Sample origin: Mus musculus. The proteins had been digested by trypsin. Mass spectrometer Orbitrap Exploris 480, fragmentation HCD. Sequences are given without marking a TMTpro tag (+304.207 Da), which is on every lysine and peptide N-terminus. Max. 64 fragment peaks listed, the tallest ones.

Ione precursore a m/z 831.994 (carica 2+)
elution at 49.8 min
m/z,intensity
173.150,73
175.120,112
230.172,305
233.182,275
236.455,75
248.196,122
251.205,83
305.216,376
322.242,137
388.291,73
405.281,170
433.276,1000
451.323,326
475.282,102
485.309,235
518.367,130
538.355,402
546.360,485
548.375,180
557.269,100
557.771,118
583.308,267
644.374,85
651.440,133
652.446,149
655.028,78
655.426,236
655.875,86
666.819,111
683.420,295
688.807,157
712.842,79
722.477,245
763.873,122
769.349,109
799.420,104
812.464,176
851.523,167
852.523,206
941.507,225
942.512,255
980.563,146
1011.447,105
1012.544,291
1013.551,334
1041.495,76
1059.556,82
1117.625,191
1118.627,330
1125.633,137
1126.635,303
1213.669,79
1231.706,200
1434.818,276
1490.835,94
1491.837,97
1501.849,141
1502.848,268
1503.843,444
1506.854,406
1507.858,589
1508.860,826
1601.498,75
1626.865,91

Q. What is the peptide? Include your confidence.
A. QIHEEALSK
Certainty: 99%

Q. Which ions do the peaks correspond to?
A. b1 = 433.276, b2 = 546.360, y2 = 538.355, cleaved tag = 305.216, b6 M+1 = 1013.551, y1 = 451.323, b3 = 683.420, b6 = 1012.544, b5 M+1 = 942.512, y4 = 722.477, a3 = 655.426, b5 = 941.507, y7 = 1117.625, b4 = 812.464, a1 = 405.281, y5 = 851.523, y6 = 980.563, b7 = 1125.633, y3 = 651.440, a2 = 518.367

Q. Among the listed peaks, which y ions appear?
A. y1, y2, y3, y4, y5, y6 and y7.

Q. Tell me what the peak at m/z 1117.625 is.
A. The signal at m/z 1117.625 is annotated y7: the last 7 residues (HEEALSK), charge 1+.

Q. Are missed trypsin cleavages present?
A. It has none.

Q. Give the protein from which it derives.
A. Presequence protease, mitochondrial (Pitrm1, Q8K411), residues 279 to 287.